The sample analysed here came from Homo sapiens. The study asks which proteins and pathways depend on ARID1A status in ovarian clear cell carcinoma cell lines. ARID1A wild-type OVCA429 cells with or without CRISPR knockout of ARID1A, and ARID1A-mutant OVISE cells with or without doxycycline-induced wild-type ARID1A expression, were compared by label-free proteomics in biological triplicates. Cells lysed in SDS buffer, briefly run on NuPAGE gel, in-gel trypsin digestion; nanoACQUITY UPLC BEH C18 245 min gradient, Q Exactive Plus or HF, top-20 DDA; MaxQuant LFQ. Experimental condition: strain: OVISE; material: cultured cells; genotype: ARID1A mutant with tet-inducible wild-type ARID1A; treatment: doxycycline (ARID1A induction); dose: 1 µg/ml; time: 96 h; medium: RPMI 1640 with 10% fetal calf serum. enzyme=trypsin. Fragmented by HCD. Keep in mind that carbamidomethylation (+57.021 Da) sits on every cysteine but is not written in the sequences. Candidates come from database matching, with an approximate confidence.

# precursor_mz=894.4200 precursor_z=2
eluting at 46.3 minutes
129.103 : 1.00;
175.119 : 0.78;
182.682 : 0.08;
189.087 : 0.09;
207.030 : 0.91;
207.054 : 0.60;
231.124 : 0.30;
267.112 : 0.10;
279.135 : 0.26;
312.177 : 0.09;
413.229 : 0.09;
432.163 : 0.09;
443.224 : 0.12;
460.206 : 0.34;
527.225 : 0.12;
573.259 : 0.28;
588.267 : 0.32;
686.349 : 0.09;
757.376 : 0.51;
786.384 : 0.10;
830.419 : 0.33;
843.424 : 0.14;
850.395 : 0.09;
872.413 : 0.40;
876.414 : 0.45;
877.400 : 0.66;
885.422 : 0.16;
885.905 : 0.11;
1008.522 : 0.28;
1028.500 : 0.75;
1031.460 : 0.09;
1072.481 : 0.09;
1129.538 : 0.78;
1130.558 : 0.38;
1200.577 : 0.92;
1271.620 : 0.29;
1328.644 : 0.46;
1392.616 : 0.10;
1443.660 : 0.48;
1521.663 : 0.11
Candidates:
1) SEKDGAATGVDAICTHR (secure)
Mods: only the fixed ones
Error: -0.8 ppm
Share of listed intensity explained: 53%
From protein: Mucin-16 (MUC16, Q8WXI7)
Taxon: Homo sapiens
Order not shown by the fragments: S1-E2, G9-V10
Marked peaks: 1200.58 y11 | 175.12 y1 | 1129.54 y10 | 1028.50 y9 | 757.38 y6 | 1443.66 y14 | 1328.64 y13 | 872.41 y7 | 460.21 b4 | 588.27 b6 | 1271.62 y12 | 573.26 y4 | 885.42 precursor-H2O++ | 885.91 precursor-NH3++ | 786.38 y15++ | 1031.46 b11 | 686.35 y5 | 189.09 a2 | 413.23 y3 | 312.18 y2